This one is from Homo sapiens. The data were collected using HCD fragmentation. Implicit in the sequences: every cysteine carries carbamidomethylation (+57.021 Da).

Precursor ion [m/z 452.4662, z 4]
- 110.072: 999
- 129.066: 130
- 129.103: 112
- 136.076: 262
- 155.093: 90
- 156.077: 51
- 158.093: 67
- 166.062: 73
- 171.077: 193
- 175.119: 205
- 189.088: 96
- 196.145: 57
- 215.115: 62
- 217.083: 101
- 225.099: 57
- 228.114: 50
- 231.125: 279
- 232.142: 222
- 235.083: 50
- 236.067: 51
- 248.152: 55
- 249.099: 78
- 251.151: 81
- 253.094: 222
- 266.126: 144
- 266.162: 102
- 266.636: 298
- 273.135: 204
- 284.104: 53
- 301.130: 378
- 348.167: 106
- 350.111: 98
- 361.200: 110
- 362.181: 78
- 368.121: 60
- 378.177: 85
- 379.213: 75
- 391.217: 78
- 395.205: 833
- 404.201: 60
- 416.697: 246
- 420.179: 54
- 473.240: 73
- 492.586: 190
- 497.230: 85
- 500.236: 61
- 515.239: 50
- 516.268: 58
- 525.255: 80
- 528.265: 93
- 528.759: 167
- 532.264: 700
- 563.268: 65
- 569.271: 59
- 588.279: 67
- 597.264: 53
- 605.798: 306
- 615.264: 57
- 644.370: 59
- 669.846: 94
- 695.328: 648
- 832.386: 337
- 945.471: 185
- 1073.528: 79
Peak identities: [(175.119, "y1"), (232.142, "y2"), (395.205, "y3"), (532.264, "y4"), (266.636, "y4++"), (695.328, "y5"), (348.167, "y5++"), (832.386, "y6"), (416.697, "y6++"), (945.471, "y7"), (473.240, "y7++"), (1073.528, "y8"), (605.798, "y9++"), (404.201, "y9+++"), (669.846, "y10++"), (492.586, "y11+++"), (569.271, "y13+++"), (217.083, "b2"), (597.264, "b5"), (158.093, "y1-NH3"), (215.115, "y2-NH3"), (378.177, "y3-NH3"), (515.239, "y4-NH3"), (528.759, "y8-NH3++"), (189.088, "a2"), (225.099, "int. DH-CO"), (251.151, "int. IH"), (253.094, "int. DH"), (266.126, "int. HQ"), (266.162, "int. HK"), (273.135, "int. HY-CO"), (301.130, "int. HY"), (368.121, "int. DDH"), (379.213, "int. HQI"), (516.268, "int. HQIH"), (110.072, "H immonium"), (136.076, "Y immonium")]
Call: TDDHKHQIHYHYGR
Confidence: 0.99
Modified residues: none | Elemental formula: C79H111N27O23 | Error: +0.6 ppm | Share of listed intensity explained: 78% | Cleavages seen: 13 of 13 | Source protein: Interferon-induced protein with tetratricopeptide repeats 5 (IFIT5, Q13325) | Taxon: Homo sapiens